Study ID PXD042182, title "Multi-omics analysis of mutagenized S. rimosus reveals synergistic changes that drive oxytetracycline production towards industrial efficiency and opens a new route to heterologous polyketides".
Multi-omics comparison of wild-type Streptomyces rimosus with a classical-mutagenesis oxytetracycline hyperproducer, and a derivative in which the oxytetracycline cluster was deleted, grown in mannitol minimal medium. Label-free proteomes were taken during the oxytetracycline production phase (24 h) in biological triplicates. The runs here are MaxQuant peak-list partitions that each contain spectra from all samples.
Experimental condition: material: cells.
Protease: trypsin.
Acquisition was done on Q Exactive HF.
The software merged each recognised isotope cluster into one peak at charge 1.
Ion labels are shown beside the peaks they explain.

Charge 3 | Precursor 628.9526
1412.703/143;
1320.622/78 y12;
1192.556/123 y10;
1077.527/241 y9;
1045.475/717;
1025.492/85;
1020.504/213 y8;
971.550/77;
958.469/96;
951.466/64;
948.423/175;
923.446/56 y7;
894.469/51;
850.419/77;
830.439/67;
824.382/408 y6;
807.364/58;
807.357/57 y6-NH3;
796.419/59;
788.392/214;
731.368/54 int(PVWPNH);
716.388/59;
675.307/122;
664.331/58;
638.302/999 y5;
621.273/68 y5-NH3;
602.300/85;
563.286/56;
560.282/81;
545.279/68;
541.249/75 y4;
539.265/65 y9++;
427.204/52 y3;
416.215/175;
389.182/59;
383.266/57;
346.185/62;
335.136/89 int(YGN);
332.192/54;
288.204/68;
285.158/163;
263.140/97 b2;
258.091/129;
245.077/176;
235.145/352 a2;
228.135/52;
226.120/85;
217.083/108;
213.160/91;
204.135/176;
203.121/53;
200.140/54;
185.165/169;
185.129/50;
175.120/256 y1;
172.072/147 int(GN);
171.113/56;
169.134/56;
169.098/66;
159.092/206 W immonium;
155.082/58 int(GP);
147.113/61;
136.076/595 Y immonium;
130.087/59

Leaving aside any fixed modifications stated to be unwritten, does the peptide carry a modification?
None to report.

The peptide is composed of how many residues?
A total of 17 residues.

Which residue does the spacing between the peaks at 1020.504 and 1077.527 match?
Delta = 57.023; match: glycine (G) (residue mass 57.021).

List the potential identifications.
VYGNMGADGPVWPNHDR (confident)

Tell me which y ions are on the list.
y1, y3, y4, y5, y6, y7, y8, y9, y10 and y12.

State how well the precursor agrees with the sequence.
Since the calculated m/z is 628.9530, the error works out to -0.7 ppm.

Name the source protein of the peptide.
General stress protein 69 (yhdN5, A0ABY3Z0L2), residues 86 to 102.

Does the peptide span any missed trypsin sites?
No, none.